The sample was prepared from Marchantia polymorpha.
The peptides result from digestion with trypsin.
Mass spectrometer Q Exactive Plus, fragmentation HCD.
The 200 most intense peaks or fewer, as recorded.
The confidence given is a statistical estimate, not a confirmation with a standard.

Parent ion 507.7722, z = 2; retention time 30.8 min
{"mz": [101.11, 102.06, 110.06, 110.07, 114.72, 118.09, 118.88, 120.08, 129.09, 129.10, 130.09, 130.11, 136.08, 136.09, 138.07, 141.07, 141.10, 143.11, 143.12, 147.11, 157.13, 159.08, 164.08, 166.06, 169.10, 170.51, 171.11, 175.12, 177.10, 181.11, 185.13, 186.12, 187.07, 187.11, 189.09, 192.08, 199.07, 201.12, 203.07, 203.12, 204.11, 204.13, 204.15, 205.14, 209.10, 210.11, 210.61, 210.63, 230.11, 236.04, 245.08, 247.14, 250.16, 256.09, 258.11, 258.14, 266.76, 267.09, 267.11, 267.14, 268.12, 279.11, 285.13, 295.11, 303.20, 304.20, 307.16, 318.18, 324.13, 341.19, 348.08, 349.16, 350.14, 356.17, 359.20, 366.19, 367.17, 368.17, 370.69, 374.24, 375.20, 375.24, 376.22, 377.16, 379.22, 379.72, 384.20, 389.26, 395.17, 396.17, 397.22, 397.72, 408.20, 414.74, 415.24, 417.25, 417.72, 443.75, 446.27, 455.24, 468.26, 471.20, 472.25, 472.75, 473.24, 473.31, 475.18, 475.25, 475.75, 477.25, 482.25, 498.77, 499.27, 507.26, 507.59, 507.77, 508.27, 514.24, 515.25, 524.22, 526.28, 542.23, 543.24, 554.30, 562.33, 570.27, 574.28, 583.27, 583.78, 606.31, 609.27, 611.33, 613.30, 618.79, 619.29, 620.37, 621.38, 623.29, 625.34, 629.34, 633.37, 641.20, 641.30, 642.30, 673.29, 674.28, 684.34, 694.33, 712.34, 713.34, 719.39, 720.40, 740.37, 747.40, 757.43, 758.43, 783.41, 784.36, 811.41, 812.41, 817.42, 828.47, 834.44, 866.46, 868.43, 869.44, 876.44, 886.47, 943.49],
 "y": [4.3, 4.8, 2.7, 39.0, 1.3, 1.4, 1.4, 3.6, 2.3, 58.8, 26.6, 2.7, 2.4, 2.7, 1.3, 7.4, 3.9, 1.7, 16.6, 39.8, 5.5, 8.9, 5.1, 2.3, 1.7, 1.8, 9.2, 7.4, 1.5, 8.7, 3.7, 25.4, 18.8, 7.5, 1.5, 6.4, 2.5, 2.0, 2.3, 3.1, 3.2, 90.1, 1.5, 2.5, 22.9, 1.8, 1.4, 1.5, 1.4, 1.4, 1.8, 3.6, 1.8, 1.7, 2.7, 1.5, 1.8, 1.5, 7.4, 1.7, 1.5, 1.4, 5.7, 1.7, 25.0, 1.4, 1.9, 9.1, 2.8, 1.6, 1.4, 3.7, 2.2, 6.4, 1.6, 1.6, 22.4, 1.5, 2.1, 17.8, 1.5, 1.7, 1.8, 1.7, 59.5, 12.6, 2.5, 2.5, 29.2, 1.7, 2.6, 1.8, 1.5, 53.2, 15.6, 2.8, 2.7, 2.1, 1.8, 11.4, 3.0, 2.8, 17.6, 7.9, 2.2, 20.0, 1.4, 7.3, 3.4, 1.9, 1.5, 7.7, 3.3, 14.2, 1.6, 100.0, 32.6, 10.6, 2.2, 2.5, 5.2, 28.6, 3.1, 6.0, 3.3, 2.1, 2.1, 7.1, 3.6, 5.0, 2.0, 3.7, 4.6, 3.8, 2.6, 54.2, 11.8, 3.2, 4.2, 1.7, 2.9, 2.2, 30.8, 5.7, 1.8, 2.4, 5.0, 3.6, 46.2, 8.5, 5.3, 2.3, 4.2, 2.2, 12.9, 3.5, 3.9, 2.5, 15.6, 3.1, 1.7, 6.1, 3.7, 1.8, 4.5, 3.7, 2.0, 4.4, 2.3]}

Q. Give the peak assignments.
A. 101.11 immonium K, 110.07 immonium H, 120.08 immonium F, 129.10 y1-H2O, 130.09 y1-NH3, 130.11 y1-H2O iso1, 143.12 internal VA-CO, 147.11 y1, 159.08 a2, 171.11 internal VA, 181.11 internal AH-CO, 186.12 y2-H2O, 187.07 b2, 187.11 y2-NH3, 204.13 y2, 205.14 y2 iso1, 209.10 internal AH, 210.11 internal AH iso1, 230.11 a3, 247.14 internal FV, 258.11 b3, 285.13 internal HF, 303.20 y3, 318.18 internal FVA, 324.13 internal DAH, 356.17 internal AHF, 367.17 a4, 368.17 a4 iso1, 374.24 y4, 375.24 y4 iso1, 377.16 b4-H2O, 379.22 y7^2, 379.72 y7^2 iso1, 384.20 internal HFV, 395.17 b4, 414.74 y8^2, 415.24 y8^2 iso1, 417.25 internal FVAV, 455.24 internal AHFV, 471.20 internal DAHF, 472.25 y9^2, 472.75 y9^2 iso1, 473.31 y5, 498.77 parent-H2O^2, 499.27 parent-H2O^2 iso1, 507.77 parent^2, 508.27 parent^2 iso1, 514.24 a5, 515.25 a5 iso1, 524.22 b5-H2O, 542.23 b5, 543.24 b5 iso1, 613.30 a6, 620.37 y6, 621.38 y6 iso1, 623.29 b6-H2O, 641.30 b6, 642.30 b6 iso1, 684.34 a7, 694.33 b7-H2O, 712.34 b7, 713.34 b7 iso1, 757.43 y7, 758.43 y7 iso1, 783.41 a8, 811.41 b8, 812.41 b8 iso1, 828.47 y8, 868.43 b9, 869.44 b9 iso1, 943.49 y9

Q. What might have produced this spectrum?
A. {"ADAHFVAVGK": "99%"}

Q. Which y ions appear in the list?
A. y1, y2, y3, y4, y5, y6, y7, y8 and y9.

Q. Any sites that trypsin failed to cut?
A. No site was missed.

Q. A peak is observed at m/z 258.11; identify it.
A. m/z 258.11, ion b3, the first 3 residues (ADA), charge 1+.

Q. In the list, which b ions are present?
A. b2, b3, b4, b5, b6, b7, b8 and b9.